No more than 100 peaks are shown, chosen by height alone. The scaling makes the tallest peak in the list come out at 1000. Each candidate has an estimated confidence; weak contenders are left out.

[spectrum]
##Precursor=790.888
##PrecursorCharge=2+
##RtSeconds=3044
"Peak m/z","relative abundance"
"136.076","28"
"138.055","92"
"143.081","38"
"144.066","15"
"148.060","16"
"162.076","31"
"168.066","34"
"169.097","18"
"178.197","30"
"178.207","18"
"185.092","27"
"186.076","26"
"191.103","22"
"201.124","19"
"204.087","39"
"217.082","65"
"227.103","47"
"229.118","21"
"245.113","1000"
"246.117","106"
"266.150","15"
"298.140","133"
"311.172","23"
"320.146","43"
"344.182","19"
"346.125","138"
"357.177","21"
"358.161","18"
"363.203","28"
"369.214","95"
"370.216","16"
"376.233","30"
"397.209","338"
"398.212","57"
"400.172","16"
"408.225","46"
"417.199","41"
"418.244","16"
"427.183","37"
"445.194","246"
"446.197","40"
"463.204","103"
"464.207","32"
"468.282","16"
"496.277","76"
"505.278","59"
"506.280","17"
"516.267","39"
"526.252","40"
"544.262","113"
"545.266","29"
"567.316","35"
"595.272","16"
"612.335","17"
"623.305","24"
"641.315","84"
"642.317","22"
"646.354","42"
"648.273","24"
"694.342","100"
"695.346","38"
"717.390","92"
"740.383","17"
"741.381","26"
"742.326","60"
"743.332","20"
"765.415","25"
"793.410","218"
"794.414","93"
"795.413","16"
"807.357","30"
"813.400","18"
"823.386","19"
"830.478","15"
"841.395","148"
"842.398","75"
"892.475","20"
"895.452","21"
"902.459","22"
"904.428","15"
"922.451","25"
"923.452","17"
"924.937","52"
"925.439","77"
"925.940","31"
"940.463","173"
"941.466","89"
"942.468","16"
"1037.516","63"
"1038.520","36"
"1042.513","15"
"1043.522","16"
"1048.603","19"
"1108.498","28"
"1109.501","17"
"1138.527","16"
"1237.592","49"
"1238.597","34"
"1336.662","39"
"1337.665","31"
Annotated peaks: 245.113 = y2, 397.209 = y4-H2O, 445.194 = b4, 793.410 = y8-H2O, 940.463 = b9, 841.395 = b8, 346.125 = b3, 298.140 = int. PEA, 544.262 = b5, 246.117 = y2 iso1, 794.414 = y8-H2O iso1, 941.466 = b9 iso1, 641.315 = b6, 842.398 = b8 iso1, 217.082 = b2, 1037.516 = b10, 398.212 = y4-H2O iso1, 1237.592 = b12, 227.103 = y2-H2O, 417.199 = a4, 446.197 = b4 iso1, 526.252 = b5-H2O, 1336.662 = b13, 516.267 = a5, 427.183 = b4-H2O, 1038.520 = b10 iso1, 1238.597 = b12 iso1, 1337.665 = b13 iso1, 545.266 = b5 iso1, 922.451 = b9-H2O, 623.305 = b6-H2O, 642.317 = b6 iso1, 229.118 = int. EV, 201.124 = int. EV-CO, 344.182 = y3, 823.386 = b8-H2O, 813.400 = a8, 358.161 = int. EEV, 740.383 = y7, 923.452 = b9-H2O iso1, 148.060 = y1, 795.413 = y8-H2O iso2, 942.468 = b9 iso2
Ranking:
1. SEEVVPEAVPEAVPE (prob. 0.99)
Modifications: none
Formula: C69H109N15O27
Theoretical neutral mass: 1579.7617 Da
Matched intensity: 66%
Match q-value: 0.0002
Measured neutral mass: 1579.761 Da

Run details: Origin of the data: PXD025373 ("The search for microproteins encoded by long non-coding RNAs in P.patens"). Species: Physcomitrium patens. Sample details: material: gametophore; extract: endogenous peptides. The analysis was done without digesting the sample with a protease. Instrument: Q Exactive HF; fragmentation: HCD.